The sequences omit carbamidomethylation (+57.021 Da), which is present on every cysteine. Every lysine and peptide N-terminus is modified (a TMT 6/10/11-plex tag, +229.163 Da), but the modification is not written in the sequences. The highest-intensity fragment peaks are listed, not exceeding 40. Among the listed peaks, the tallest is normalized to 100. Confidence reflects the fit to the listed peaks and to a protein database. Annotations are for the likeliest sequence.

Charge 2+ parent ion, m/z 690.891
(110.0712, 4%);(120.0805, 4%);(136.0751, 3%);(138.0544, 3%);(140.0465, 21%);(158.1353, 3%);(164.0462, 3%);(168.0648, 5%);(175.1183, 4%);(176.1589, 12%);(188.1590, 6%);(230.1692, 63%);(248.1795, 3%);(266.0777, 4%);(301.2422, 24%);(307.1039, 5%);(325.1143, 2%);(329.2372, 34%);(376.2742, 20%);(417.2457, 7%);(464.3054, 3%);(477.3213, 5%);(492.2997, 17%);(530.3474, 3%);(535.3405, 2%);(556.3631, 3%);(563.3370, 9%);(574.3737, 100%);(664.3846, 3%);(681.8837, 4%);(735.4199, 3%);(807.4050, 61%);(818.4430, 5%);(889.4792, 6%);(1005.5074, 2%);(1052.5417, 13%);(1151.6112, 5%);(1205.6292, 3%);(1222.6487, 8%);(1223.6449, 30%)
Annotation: [(574.3737, "y3"), (230.1692, "whole tag"), (807.4050, "b5"), (329.2372, "b1"), (301.2422, "a1"), (376.2742, "y1"), (492.2997, "b2"), (1052.5417, "y7"), (563.3370, "b3"), (889.4792, "y6"), (477.3213, "y2"), (818.4430, "y5"), (681.8837, "parent-H2O++"), (464.3054, "a2"), (556.3631, "y3-H2O"), (136.0751, "immonium Y"), (1005.5074, "b7"), (535.3405, "a3")]
Sequence: VYAEDPTK
Confidence in the match: 99%
Mods: only the fixed ones; Theoretical neutral mass: 1379.7702 Da; Bond coverage: 6 of 7; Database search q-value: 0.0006; Organism: Nematostella vectensis; Measured neutral mass: 1379.767 Da; Order not shown by the fragments: E4-D5

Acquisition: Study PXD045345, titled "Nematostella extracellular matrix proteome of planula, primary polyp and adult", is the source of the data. The sample was obtained from Nematostella vectensis. Conditions of this sample: material: decellularized mesoglea (extracellular matrix). Protein digestion was performed with trypsin. The instrument in this experiment was Q Exactive.